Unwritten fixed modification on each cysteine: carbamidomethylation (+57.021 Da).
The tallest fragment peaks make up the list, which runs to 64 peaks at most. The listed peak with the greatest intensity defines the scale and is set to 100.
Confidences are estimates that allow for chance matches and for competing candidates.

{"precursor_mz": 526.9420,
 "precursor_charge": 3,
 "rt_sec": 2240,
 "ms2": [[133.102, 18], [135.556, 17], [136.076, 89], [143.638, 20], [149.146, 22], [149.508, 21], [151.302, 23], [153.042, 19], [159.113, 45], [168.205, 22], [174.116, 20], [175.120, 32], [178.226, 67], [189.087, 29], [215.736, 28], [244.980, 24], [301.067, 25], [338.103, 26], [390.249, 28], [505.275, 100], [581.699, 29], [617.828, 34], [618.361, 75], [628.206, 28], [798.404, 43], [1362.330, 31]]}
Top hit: SEKPLNEYLDSKR
Conf.: secure
Mods: none
Matched intensity: 47%
Bond coverage: 6 of 12
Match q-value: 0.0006
Protein match: Dynein heavy chain, putative (PBANKA_0925400, A0A509AM69)
Location: 1467-1479
Neutral mass: 1577.804 Da
Order taken from the database: S1-K3, P4-E7, S11-K12
Explained peaks: imm. Y at 136.08; y1+ at 175.12; a2+ at 189.09; y3+ at 390.25; y4+ at 505.28; y10++ at 617.83; y5+ at 618.36; b7+ at 798.40

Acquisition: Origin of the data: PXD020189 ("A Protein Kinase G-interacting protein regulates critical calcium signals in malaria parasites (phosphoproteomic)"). Material from Plasmodium berghei ANKA was analysed. Experimental condition: strain: ANKA. Digestion enzyme: trypsin. Data acquired on Orbitrap Fusion Lumos.